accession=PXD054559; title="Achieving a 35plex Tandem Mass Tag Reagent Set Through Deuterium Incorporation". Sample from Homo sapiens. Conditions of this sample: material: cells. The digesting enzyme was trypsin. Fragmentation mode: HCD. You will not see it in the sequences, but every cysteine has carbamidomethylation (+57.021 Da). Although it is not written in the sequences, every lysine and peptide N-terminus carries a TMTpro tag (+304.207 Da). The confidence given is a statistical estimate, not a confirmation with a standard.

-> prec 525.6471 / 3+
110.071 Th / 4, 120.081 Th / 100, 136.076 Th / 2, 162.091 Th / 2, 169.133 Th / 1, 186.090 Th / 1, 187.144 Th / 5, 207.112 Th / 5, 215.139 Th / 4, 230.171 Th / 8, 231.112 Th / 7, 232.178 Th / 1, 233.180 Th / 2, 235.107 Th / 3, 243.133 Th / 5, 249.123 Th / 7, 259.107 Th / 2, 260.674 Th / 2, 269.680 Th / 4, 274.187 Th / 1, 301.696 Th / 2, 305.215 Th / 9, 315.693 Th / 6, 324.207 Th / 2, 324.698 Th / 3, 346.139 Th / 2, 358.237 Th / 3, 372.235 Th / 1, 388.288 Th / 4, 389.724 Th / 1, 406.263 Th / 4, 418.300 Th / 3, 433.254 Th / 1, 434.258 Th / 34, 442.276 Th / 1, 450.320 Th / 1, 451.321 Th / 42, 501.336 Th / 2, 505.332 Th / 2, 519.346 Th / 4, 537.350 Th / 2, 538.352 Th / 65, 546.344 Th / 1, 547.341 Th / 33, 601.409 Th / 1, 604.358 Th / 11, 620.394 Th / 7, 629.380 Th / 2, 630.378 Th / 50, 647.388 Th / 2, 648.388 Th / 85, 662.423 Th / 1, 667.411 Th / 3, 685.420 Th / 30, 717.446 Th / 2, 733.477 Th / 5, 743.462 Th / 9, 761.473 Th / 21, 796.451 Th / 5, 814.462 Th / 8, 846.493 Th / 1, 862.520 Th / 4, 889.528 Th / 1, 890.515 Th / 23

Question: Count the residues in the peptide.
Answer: A total of 8 residues.

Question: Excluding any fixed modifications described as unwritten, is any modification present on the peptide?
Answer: None to report.

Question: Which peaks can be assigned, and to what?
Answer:
  451.321 y1 +K
  538.352 y2 +S
  269.680 y2 2+
  685.420 y3 +F
  814.462 y4 +E
  434.258 b1 +E
  547.341 b2 +L
  648.388 b3 +T
  761.473 b4 +I
  890.515 b5 +E
  260.674 y2-H2O 2+
  667.411 y3-H2O
  796.451 y4-H2O
  630.378 b3-H2O
  743.462 b4-H2O
  406.263 a1
  519.346 a2
  620.394 a3
  733.477 a4
  862.520 a5
  187.144 LT-CO internal
  207.112 FS-CO internal
  215.139 LT internal
  235.107 FS internal
  243.133 IE internal
  120.081 imm F
  305.215 cleaved tag

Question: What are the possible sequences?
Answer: ELTIEFSK (99%)

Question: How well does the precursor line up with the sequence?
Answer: That is an error of -1.1 ppm, since the calculated m/z is 525.6477.

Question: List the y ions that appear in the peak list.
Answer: y1, y2, y3 and y4.